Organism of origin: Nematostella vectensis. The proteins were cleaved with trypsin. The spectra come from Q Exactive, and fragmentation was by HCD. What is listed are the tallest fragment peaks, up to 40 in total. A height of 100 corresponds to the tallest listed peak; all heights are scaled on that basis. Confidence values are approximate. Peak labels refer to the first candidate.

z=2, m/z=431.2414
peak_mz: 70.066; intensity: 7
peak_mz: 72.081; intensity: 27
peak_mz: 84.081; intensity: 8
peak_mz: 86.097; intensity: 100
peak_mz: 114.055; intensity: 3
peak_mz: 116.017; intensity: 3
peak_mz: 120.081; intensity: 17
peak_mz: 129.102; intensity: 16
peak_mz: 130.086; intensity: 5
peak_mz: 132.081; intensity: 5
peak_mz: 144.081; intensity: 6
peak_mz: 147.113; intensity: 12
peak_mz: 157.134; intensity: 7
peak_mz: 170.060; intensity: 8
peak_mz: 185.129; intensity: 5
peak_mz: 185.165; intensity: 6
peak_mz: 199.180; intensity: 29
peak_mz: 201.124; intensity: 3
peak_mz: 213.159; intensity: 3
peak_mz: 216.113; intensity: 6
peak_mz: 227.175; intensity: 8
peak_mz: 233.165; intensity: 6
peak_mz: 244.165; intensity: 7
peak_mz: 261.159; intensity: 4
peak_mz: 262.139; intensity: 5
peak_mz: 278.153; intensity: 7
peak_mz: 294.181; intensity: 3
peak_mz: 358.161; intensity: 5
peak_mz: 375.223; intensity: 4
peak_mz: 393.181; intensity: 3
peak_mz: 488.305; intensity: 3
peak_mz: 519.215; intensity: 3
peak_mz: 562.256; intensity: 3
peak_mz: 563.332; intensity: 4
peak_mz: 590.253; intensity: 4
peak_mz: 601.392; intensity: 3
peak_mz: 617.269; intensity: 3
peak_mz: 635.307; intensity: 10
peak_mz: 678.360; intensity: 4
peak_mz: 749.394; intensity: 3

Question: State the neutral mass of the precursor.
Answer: 860.468 Da = 2 × (m/z − 1.00728).

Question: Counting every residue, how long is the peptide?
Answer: Length: 7 residues.

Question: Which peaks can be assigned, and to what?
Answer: y1 +K (147.113); y2 +M (278.153); y3 +D (393.181); y5 +LE (635.307); b2 +LI (227.175); y1-H2O (129.102); y1-NH3 (130.086); a2 (199.180); internal-LED (358.161); K-NH3 immonium (84.081); L/I immonium (86.097)

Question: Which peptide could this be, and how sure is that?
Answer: LILEDMK
Assignment confidence: high, 95%